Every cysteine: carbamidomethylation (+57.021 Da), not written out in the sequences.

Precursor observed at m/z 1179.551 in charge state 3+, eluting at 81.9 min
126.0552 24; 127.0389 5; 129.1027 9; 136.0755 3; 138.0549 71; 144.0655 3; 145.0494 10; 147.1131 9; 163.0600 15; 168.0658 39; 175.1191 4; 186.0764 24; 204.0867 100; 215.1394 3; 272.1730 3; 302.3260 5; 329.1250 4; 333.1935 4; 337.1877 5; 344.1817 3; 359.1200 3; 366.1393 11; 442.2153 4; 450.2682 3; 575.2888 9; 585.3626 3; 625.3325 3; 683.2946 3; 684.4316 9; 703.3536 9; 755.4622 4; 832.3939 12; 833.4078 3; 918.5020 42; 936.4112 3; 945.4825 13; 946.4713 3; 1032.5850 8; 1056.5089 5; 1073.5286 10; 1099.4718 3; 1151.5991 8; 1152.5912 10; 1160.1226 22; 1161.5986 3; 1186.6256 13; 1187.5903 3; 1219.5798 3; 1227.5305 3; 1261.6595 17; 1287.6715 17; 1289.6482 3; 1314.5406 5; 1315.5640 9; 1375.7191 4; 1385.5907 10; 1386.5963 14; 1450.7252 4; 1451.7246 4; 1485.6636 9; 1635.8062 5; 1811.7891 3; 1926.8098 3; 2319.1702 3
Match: KITIEVAN[Glycan:HexNAc2Hex5]YTLQLEQNQWK at M+1 (90%)
Modified residues: an N-glycan of composition HexNAc2Hex5 on N8
Elemental formula: C151H243N29O67
Explained intensity: 65%
Bonds covered: 13 of 18
Observed mass: 3535.631 Da (M+1 peak)
Residues the ladder does not order: K1-E5, N16-Q17
Fragment matches: 129.1027 y1-H2O | 136.0755 imm. Y | 138.0549 HexNAc fragment oxonium | 144.0655 HexNAc fragment oxonium | 147.1131 y1 | 168.0658 HexNAc-2H2O oxonium | 186.0764 HexNAc-H2O oxonium | 204.0867 HexNAc oxonium | 215.1394 internal-IT | 333.1935 y2 | 344.1817 internal-TIE | 366.1393 HexHexNAc oxonium | 575.2888 y4 | 585.3626 b5 | 684.4316 b6 | 703.3536 y5 | 755.4622 b7 | 832.3939 y6 | 945.4825 y7 | 1032.5850 b9 | 1056.5089 y8-NH3 | 1073.5286 y8 | 1160.1226 Y0²⁺ | 1186.6256 y9 | 1261.6595 Y1²⁺ | 1287.6715 y10 | 1450.7252 y11 | 1451.7246 y11 M+1 | 1635.8062 y13

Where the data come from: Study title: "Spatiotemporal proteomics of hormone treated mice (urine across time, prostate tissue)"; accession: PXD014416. Sample origin: Mus musculus. Conditions of this sample: material: prostate; treatment: untreated; time: 8 weeks. For digestion, trypsin was used. Fragment spectra were generated by HCD and measured on Q Exactive.